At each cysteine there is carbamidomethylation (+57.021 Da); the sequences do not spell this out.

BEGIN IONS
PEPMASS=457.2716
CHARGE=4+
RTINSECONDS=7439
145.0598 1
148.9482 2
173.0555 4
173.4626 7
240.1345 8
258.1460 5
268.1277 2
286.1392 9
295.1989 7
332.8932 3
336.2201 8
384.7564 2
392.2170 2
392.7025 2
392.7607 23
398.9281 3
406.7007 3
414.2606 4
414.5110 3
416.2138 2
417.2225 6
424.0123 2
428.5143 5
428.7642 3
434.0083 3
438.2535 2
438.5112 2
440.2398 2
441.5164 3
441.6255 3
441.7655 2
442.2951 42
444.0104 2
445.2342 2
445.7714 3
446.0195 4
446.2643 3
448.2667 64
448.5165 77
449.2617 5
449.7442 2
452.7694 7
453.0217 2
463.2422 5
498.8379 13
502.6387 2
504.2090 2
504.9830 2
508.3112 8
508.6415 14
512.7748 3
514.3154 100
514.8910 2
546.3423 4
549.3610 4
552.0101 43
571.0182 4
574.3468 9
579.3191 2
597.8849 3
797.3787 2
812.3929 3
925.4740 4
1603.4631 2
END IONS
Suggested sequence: DGIW[Dioxidation]KPTLVILRINR
Certainty: 90%
Formula: C83H140N24O22
Calculated monoisotopic mass: 1825.0574 Da
Matched intensity: 56%
Order not shown by the fragments: L11-R15
Peak identities:
145.0598 a(2)
173.0555 b(2)
258.1460 a(3)
268.1277 b(3)-H2O
286.1392 b(3)
295.1989 y(7)³⁺
332.8932 y(8)³⁺
336.2201 y(5)²⁺
392.7607 y(6)²⁺
398.9281 y(10)³⁺
406.7007 b(7)-H2O²⁺
414.2606 y(13)⁴⁺
414.5110 y(13)⁴⁺ 13C
428.5143 y(14)⁴⁺
428.7642 y(14)⁴⁺ 13C
441.6255 y(11)³⁺
442.2951 y(7)²⁺
452.7694 precursor-H2O⁴⁺
453.0217 precursor-H2O⁴⁺ 13C
463.2422 b(8)-H2O²⁺
498.8379 y(8)²⁺
504.2090 b(4)
512.7748 b(9)-H2O²⁺
514.3154 y(12)³⁺
549.3610 y(9)²⁺
552.0101 y(13)³⁺
571.0182 y(14)³⁺
597.8849 y(10)²⁺
812.3929 b(7)-H2O
925.4740 b(8)-H2O

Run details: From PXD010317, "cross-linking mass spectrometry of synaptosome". Species: Mus musculus. Cross-linking mass spectrometry with the MS-cleavable cross-linker DSSO was used to map protein-protein interactions and complex architecture in synaptosome and microsome fractions from mouse hippocampus and cerebellum. Each preparation was fractionated by strong cation exchange and the later, higher-charged fractions were analysed by LC-MS. Recorded for this sample: run type: fraction series; strain: C57BL/6; material: hippocampus; extract: synaptosome fraction; treatment: DSSO cross-linking; fraction: SCX fraction 19. The digestion used trypsin. The instrument was LTQ Orbitrap Elite, and the fragmentation method was CID.